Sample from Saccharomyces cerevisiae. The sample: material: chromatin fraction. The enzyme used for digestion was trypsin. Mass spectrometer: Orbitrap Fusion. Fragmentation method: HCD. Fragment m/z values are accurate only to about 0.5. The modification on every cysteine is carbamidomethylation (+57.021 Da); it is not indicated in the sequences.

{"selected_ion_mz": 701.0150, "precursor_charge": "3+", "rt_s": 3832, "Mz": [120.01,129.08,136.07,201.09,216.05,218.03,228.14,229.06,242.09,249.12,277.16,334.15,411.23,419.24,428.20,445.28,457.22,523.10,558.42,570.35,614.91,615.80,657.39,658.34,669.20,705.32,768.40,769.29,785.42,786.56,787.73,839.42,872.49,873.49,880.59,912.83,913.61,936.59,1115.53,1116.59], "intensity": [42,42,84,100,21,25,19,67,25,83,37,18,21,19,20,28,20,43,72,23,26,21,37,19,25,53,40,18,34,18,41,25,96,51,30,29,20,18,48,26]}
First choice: DLLSVSYNEFIDPK[+8.0142]DDSK[+8.0142]
P(correct): 0.75
Runners-up: other, 0.25
Fragment matches:
- 242.09: y2
- 705.32: y6
- 787.73: y13 2+
- 558.42: y14 3+
- 880.59: y15 2+
- 229.06: b2
- 201.09: a2
- 120.01: imm F
- 136.07: imm Y